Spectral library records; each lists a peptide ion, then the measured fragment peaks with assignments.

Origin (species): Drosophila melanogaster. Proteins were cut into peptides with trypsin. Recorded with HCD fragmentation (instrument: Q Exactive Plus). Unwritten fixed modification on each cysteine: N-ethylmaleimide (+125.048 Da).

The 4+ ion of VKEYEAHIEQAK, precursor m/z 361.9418
101.071	5	immonium Q
102.055	23	immonium E
110.072	42	immonium H
115.087	5	?
120.081	43	?
129.066	7	?
129.103	100	y_1-H2O
130.087	20	y_1-NH3
132.081	5	?
136.076	28	immonium Y
137.104	7	?
137.117	9	?
147.113	30	y_1
155.127	9	?
159.092	7	?
170.060	8	?
175.119	10	?
209.103	16	internal-AH
218.150	11	y_2
226.119	5	?
240.135	8	?
246.156	17	?
246.645	16	?
247.108	9	?
260.197	10	?
265.118	10	internal-EY-CO
293.114	5	internal-EY
328.198	6	y_3-H2O
329.183	11	y_3-NH3
330.608	14	?
345.225	18	?
346.208	9	y_3
356.175	12	?
357.213	5	b_3
371.164	7	?
379.677	6	?
393.214	11	?
398.719	32	y_7++
429.212	8	b_7++
437.223	9	?
437.553	15	?
443.227	12	?
443.555	65	?
449.230	63	y_11+++
454.234	24	y_8-H2O++
457.241	11	y_4-H2O
462.255	7	?
463.239	12	y_8++
468.248	7	?
474.267	5	?
475.251	28	y_4
526.762	7	?
544.773	20	y_9++
559.273	5	?
576.300	10	?
579.286	6	?
588.335	34	y_5
591.779	10	?
600.288	21	y_10-H2O++
609.294	19	y_10++
621.288	5	?
624.382	7	?
725.394	6	y_6
796.427	6	y_7
Reliability: 0.99

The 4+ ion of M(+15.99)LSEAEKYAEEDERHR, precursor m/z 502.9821
147.114	5	?
155.083	6	?
155.129	5	?
169.135	11	?
173.094	14	?
173.130	11	?
175.121	16	y_1
183.078	24	?
185.129	7	?
189.087	5	?
197.129	5	b_2-CH4SO
201.089	23	?
201.125	8	?
215.139	6	?
217.082	7	?
233.132	25	a_2
240.135	5	?
251.176	7	?
260.197	8	?
261.127	6	b_2
268.166	5	?
290.160	6	y_4-H2O++
296.161	11	?
299.062	14	?
299.165	76	y_4++
402.699	5	?
415.037	6	?
444.882	6	y_10+++
447.230	5	?
476.250	13	?
481.894	5	?
482.477	6	?
482.729	7	?
484.314	40	?
485.721	12	y_7++
486.982	62	prec-CH4SO++++
487.233	58	prec-CH4SO++++ iso1
493.274	10	?
511.575	20	y_12+++
521.240	30	y_8++
546.300	5	?
548.586	7	?
548.920	11	?
583.600	55	y_14+++
602.771	49	y_9++
605.292	15	?
613.283	8	b_6-CH4SO
618.620	5	?
621.295	14	y_15+++
624.623	23	?
632.294	6	?
632.793	8	?
634.401	8	?
666.819	11	y_10++
674.800	9	?
691.325	6	?
692.324	100	?
731.339	6	y_11++
763.446	5	?
766.858	11	y_12++
788.420	8	?
804.403	5	?
805.409	45	?
892.440	10	?
Reliability: 0.99

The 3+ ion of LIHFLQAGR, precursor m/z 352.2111
84.045	20	immonium Q-NH3
84.081	3	?
86.097	100	immonium L/I
97.065	3	?
101.060	4	?
101.072	14	immonium Q
104.053	4	?
110.072	16	immonium H
120.081	20	immonium F
128.107	9	?
129.103	3	?
136.076	9	?
137.117	2	?
143.118	17	?
147.113	3	?
152.093	3	y_3++
157.134	2	?
158.093	5	y_1-NH3
166.061	9	?
171.113	13	?
175.119	10	y_1
181.073	3	?
182.081	28	?
185.128	4	?
199.181	8	a_2
203.103	2	?
207.117	5	?
207.609	2	y_4-NH3++
215.114	3	y_2-NH3
221.643	3	?
223.156	3	internal-IH-CO
232.141	15	y_2
234.124	6	?
235.108	4	?
241.155	2	?
251.150	18	internal-IH
257.140	3	internal-HF-CO
285.135	6	internal-HF
286.151	2	y_3-NH3
298.700	27	?
303.178	44	y_3
321.210	5	?
346.535	4	prec-NH3+++
364.234	15	b_3
398.219	7	internal-IHF
406.215	12	y_7-NH3++
413.225	3	y_4-H2O
414.210	20	y_4-NH3
414.728	13	y_7++
431.237	15	y_4
432.298	2	?
442.278	2	?
461.275	3	?
462.756	10	y_8-NH3++
471.270	4	y_8++
474.304	3	?
483.309	4	a_4
509.284	3	?
511.303	11	b_4
544.320	5	y_5
548.308	4	?
624.388	5	b_5
674.363	9	y_6-NH3
691.390	9	y_6
Reliability: 0.99

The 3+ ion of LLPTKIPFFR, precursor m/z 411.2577
86.097	100	immonium L/I
95.050	2	?
95.086	4	?
97.065	15	?
97.238	5	?
99.045	9	?
99.081	3	?
101.060	7	?
109.065	4	?
110.072	2	?
110.097	2	?
111.081	3	?
113.060	8	?
115.076	7	?
120.081	12	immonium F
123.081	9	?
125.060	3	?
128.107	64	?
129.103	26	?
131.071	8	?
137.117	3	?
139.075	3	?
141.091	3	?
147.113	2	?
162.091	3	?
171.113	12	internal-PT-CO
175.119	7	y_1
185.128	3	?
197.165	2	?
199.108	13	internal-PT
199.181	74	a_2
206.650	3	?
212.140	2	internal-TK-H2O
227.176	18	b_2
229.170	4	?
230.150	10	internal-TK
257.165	6	?
275.175	10	?
283.658	9	y_4++
285.160	3	?
322.187	5	y_2
327.203	17	internal-PTK
335.868	37	y_8+++
343.234	4	internal-TKI
353.218	3	?
364.866	2	?
376.115	6	?
403.176	29	?
404.247	5	y_6++
422.276	7	?
440.287	20	internal-LPTK
454.772	7	y_7++
469.256	6	y_3
494.292	3	y_8-H2O++
503.298	38	y_8++
517.404	4	?
518.203	21	?
566.309	77	y_4
665.272	25	?
679.393	22	y_5
707.286	2	?
807.488	19	y_6
908.536	11	y_7
918.516	2	?
Reliability: 0.99

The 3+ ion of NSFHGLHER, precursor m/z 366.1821
84.045	7	immonium E-H2O
84.082	32	?
86.097	100	immonium L/I
87.056	23	a_1
88.040	27	?
90.095	12	?
97.240	7	?
102.056	8	immonium E
104.053	20	?
110.072	60	immonium H
120.081	48	immonium F
129.103	39	?
130.087	12	?
136.076	13	?
137.104	7	?
137.117	20	?
146.064	7	?
147.113	18	?
155.127	12	?
157.134	17	?
173.129	8	?
174.087	7	a_2
175.119	16	y_1
185.128	14	?
185.165	30	?
191.085	17	?
191.118	7	?
213.160	7	?
219.080	9	?
219.113	9	?
221.114	7	y_3++
244.166	8	?
251.103	11	?
257.155	20	?
260.197	10	?
275.125	12	?
304.162	12	y_2
306.167	8	y_5++
315.203	11	?
325.491	7	?
340.826	14	?
346.502	10	?
348.827	14	?
354.830	13	?
356.721	9	?
360.505	8	prec-NH3+++
374.696	35	y_6++
432.257	8	?
441.221	7	y_3
448.231	7	y_7++
455.261	13	?
487.734	8	?
488.283	6	?
491.746	9	y_8++
496.739	8	?
513.304	22	?
517.404	7	?
519.260	21	?
547.284	20	?
600.336	9	?
601.373	6	?
611.327	16	y_5
618.324	18	?
632.432	21	?
Reliability: 0.99